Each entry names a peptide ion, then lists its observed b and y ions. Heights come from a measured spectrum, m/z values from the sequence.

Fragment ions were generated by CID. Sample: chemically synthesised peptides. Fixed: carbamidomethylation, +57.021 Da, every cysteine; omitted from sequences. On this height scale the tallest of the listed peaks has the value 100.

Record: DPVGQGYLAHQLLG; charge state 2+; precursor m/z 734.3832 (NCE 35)
[696.867,100.0] "b13^2+"
[640.325,50.1] "b12^2+"
[583.783,14.1] "b11^2+"
[1156.611,8.9] "y11"
[971.531,8.6] "y9"
[717.320,7.1] "b7"
[1279.643,5.0] "b12"
[676.870,4.6] "y13^2+"
[638.362,4.5] "y6"
[497.235,4.5] "b5"
[901.441,4.4] "b9"
[567.325,4.3] "y5"
[830.404,3.9] "b8"
[312.155,3.8] "b3"
[751.446,3.6] "y7"
[914.509,2.5] "y8"
[628.343,2.4] "y12^2+"
[1038.500,2.4] "b10"
[554.257,2.2] "b6"
[1166.559,1.9] "b11"
[1099.589,1.5] "y10"
[369.177,1.2] "b4"
[430.266,1.0] "y4"
[519.754,0.8] "b10^2+"
[578.809,0.8] "y11^2+"
[1255.679,0.7] "y12"
[550.298,0.5] "y10^2+"
[376.227,0.3] "y7^2+"
[213.087,0.3] "b2"
[302.207,0.3] "y3"
[486.269,0.2] "y9^2+"

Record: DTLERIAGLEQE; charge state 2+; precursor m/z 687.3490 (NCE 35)
[969.536,100.0] "b9"
[799.431,67.7] "b7"
[613.822,39.2] "b11^2+"
[575.267,35.0] "y5"
[1098.579,21.6] "b10"
[405.162,20.2] "y3"
[646.304,18.2] "y6"
[728.394,17.7] "b6"
[856.452,12.4] "b8"
[276.119,10.3] "y2"
[615.310,7.6] "b5"
[579.312,6.7] "y10^2+"
[518.246,6.4] "y4"
[759.388,5.9] "y7"
[549.793,5.5] "b10^2+"
[915.489,5.2] "y8"
[1226.638,3.0] "b11"
[1044.532,2.9] "y9"
[459.209,2.8] "b4"
[485.272,2.6] "b9^2+"
[330.166,1.5] "b3"
[1157.616,0.9] "y10"
[217.082,0.8] "b2"
[458.248,0.8] "y8^2+"
[400.219,0.7] "b7^2+"

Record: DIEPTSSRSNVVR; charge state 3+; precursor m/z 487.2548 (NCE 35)
[229.118,100.0] "b2"
[358.161,71.7] "b3"
[503.275,15.1] "y9^2+"
[452.752,13.6] "y8^2+"
[409.236,10.9] "y7^2+"
[574.331,4.5] "y5"
[365.720,3.9] "y6^2+"
[443.717,3.9] "b8^2+"
[373.256,3.3] "y3"
[175.119,3.1] "y1"
[544.254,2.7] "b10^2+"
[556.261,2.6] "b5"
[593.789,2.3] "b11^2+"
[274.187,2.2] "y2"
[643.293,2.0] "b6"
[643.323,2.0] "b12^2+"
[730.325,1.6] "b7"
[730.432,1.6] "y6"
[187.132,1.3] "y3^2+"
[244.153,1.2] "y4^2+"
[287.669,1.0] "y5^2+"
[672.865,1.0] "y12^2+"
[817.464,0.4] "y7"
[886.427,0.1] "b8"
[487.233,0.1] "b9^2+"
[487.299,0.1] "y4"
[904.496,0.1] "y8"
[973.458,0.1] "b9"
[1102.596,0.1] "y10"
[1087.501,0.1] "b10"
[1005.544,0.1] "y9"
[1285.638,0.1] "b12"

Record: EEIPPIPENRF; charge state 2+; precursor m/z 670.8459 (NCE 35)
[485.261,100.0] "y8^2+"
[662.326,44.5] "y5"
[969.515,16.0] "y8"
[541.803,6.3] "y9^2+"
[679.366,5.4] "b6"
[588.306,4.4] "b10^2+"
[872.462,3.0] "y7"
[259.092,2.7] "b2"
[372.177,2.5] "b3"
[565.273,1.9] "y4"
[566.282,1.6] "b5"
[436.230,1.0] "y3"
[606.325,0.7] "y10^2+"
[469.229,0.7] "b4"
[322.187,0.5] "y2"
[905.461,0.4] "b8"
[388.208,0.4] "y6^2+"
[776.419,0.4] "b7"
[775.410,0.3] "y6"
[1175.605,0.3] "b10"
[1082.599,0.3] "y9"
[1019.504,0.2] "b9"
[331.666,0.2] "y5^2+"
[1211.642,0.1] "y10"

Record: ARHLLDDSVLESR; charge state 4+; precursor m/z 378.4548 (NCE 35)
[504.267,100.0] "b9^2+"
[504.278,100.0] "y4"
[454.733,41.4] "b8^2+"
[252.642,30.6] "y4^2+"
[391.194,27.7] "y3"
[336.514,11.5] "b9^3+"
[303.491,7.9] "b8^3+"
[446.233,7.6] "b12^3+"
[417.223,7.0] "b11^3+"
[262.151,6.2] "y2"
[560.809,6.2] "b10^2+"
[345.693,2.2] "y6^2+"
[302.177,1.8] "y5^2+"
[411.217,1.4] "b7^2+"
[478.288,1.3] "b4"
[196.100,1.2] "y3^2+"
[175.119,1.2] "y1"
[428.558,1.1] "y11^3+"
[403.206,1.0] "y7^2+"
[517.262,1.0] "y9^2+"
[353.703,0.9] "b6^2+"
[480.592,0.8] "y12^3+"
[183.106,0.6] "b3^2+"
[625.330,0.6] "b11^2+"
[690.378,0.4] "y6"
[908.458,0.3] "b8"
[642.333,0.3] "y11^2+"
[274.480,0.2] "b7^3+"
[603.346,0.2] "y5"
[591.373,0.2] "b5"
[228.146,0.2] "b2"
[296.190,0.2] "b5^2+"
[160.101,0.2] "b4^3+"
[236.138,0.1] "b6^3+"
[374.208,0.1] "b10^3+"
[239.648,0.1] "b4^2+"
[573.804,0.1] "y10^2+"
[114.576,0.1] "b2^2+"
[1007.527,0.1] "b9"
[706.399,0.1] "b6"
[720.384,0.1] "y12^2+"
[821.426,0.1] "b7"
[122.406,0.1] "b3^3+"

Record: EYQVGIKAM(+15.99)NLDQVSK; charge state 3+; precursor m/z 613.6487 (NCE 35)
[660.353,100.0] "y12^2+"
[575.300,54.0] "y10^2+"
[575.782,54.0] "b10^2+"
[709.887,32.1] "y13^2+"
[576.299,12.6] "y5"
[773.917,11.9] "y14^2+"
[631.842,9.9] "y11^2+"
[632.324,9.9] "b11^2+"
[520.240,2.9] "b4"
[577.262,2.8] "b5"
[421.172,2.6] "b3"
[690.346,2.0] "b6"
[803.401,2.0] "b14^2+"
[803.426,2.0] "y7"
[511.253,1.7] "y9^2+"
[461.272,1.4] "y4"
[293.113,1.1] "b2"
[689.383,1.1] "y6"
[402.217,0.6] "y7^2+"
[846.917,0.6] "b15^2+"
[950.461,0.6] "y8"
[855.448,0.4] "y15^2+"
[234.145,0.4] "y2"
[818.441,0.3] "b7"
[889.478,0.3] "b8"
[1021.498,0.2] "y9"
[345.195,0.2] "y6^2+"
[518.760,0.2] "b9^2+"
[333.213,0.2] "y3"
[445.243,0.1] "b8^2+"
[1036.513,0.1] "b9"
[231.140,0.1] "y4^2+"
[1319.699,0.1] "y12"